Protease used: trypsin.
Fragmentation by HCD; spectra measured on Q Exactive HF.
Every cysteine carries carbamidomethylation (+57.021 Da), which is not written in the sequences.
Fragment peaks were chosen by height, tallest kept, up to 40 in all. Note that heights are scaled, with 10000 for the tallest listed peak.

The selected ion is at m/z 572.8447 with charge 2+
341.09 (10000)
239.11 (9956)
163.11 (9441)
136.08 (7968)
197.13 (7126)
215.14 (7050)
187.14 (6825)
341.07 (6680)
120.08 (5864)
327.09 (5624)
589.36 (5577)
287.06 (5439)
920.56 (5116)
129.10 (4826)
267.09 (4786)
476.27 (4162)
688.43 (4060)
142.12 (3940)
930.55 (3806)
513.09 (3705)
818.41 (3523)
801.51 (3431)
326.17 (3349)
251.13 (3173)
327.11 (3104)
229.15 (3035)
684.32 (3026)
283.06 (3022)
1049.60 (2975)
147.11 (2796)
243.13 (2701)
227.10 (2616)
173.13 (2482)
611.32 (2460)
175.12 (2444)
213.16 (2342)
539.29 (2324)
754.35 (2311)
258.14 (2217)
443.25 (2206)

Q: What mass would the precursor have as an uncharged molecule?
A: The neutral mass is 1143.675 Da, from (m/z − 1.00728) × 2.

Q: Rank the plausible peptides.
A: LTELVISLEK [99%]

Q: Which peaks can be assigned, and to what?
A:
129.10  y1-H2O
147.11  y1
187.14  a2
197.13  b2-H2O
215.14  b2
258.14  y2-H2O
326.17  b3-H2O
443.25  internal TELV
476.27  y4
589.36  y5
688.43  y6
801.51  y7
930.55  y8

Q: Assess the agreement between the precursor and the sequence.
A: The computed m/z is 572.8448; the error is therefore -0.2 ppm.

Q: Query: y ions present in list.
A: y1, y4, y5, y6, y7 and y8.

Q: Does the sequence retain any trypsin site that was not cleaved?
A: Count: 0.

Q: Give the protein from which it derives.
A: Enoyl-CoA delta isomerase 1, mitochondrial (ECI1, P42126), residues 75 to 84.